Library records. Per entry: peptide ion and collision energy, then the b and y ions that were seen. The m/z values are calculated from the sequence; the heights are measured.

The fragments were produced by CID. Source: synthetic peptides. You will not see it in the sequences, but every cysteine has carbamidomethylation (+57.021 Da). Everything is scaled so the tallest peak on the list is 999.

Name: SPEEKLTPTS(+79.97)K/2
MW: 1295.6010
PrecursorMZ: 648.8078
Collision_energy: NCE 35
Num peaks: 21
185.092 10 b2
314.111 160 y2
363.675 50 y6++
415.159 70 y3
427.723 10 y7++
443.177 190 b4
492.244 10 y8++
512.212 839 y4
556.765 280 y9++
571.272 250 b5
575.755 90 b10++
605.292 90 y10++
613.259 390 y5
684.356 440 b6
726.343 150 y6
785.404 999 b7
854.438 100 y7
882.457 20 b8
983.481 200 y8
1112.523 20 y9
1150.503 30 b10

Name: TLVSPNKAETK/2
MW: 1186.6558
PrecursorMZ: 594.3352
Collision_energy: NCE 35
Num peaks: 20
215.139 330 b2
248.160 370 y2
314.207 110 b3
377.203 20 y3
394.219 270 y7++
401.239 60 b4
437.735 410 y8++
448.240 50 y4
487.269 949 y9++
521.282 10 b10++
543.811 150 y10++
576.335 90 y5
690.378 30 y6
740.430 20 b7
787.431 719 y7
811.467 40 b8
874.463 999 y8
940.510 849 b9
973.531 629 y9
1041.557 120 b10

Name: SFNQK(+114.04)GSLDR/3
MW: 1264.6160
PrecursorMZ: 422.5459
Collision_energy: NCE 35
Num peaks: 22
175.119 40 y1
202.119 10 y3++
235.108 210 b2
245.635 30 y4++
274.145 10 y5++
290.146 80 y2
349.151 30 b3
360.177 280 b5++
388.688 60 b6++
395.214 180 y6++
403.230 410 y3
432.204 90 b7++
459.244 70 y7++
477.209 80 b4
488.746 40 b8++
490.262 220 y4
516.265 999 y8++
546.259 10 b9++
547.283 400 y5
589.799 30 y9++
719.347 10 b5
776.369 10 b6

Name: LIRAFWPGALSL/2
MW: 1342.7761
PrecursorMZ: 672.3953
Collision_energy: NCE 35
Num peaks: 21
219.134 60 y2
332.218 60 y3
383.277 40 b3
454.314 50 b4
460.277 20 y5
506.790 260 b9++
557.329 989 y6
559.311 50 y10++
563.332 679 b10++
601.382 270 b5
606.848 569 b11++
615.853 80 y11++
743.409 210 y7
787.461 999 b6
884.514 20 b7
890.477 10 y8
941.536 20 b8
961.514 30 y9
1012.573 230 b9
1117.615 30 y10
1125.657 220 b10

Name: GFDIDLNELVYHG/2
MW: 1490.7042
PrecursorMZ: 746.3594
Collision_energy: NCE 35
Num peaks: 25
213.098 30 y2
320.124 30 b3
359.182 30 y6++
376.162 330 y3
416.203 20 y7++
433.208 230 b4
475.230 789 y4
530.259 230 y9++
548.235 210 b5
586.801 70 y10++
588.314 480 y5
644.314 160 y11++
661.319 599 b6
708.843 999 b12++
717.357 549 y6
775.362 80 b7
831.400 799 y7
904.405 170 b8
944.484 450 y8
1017.489 290 b9
1059.510 440 y9
1116.557 350 b10
1172.595 10 y10
1279.620 70 b11
1287.622 40 y11

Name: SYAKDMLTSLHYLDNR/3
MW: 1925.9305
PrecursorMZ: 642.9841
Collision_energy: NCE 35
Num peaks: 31
251.103 40 b2
289.162 310 y2
322.140 20 b3
404.189 30 y3
409.201 110 y6++
465.743 10 y7++
499.237 10 b9++
509.259 30 y8++
517.273 90 y4
559.783 160 y9++
565.262 50 b5
616.325 40 y10++
624.308 330 b11++
680.336 230 y5
681.845 110 y11++
696.302 20 b6
705.840 100 b12++
739.359 260 y12++
762.382 30 b13++
803.406 140 y13++
809.386 50 b7
817.395 150 y6
819.895 999 b14++
838.925 300 y14++
876.917 20 b15++
910.434 30 b8
930.479 20 y7
997.466 30 b9
1017.511 10 y8
1110.550 80 b10
1118.559 10 y9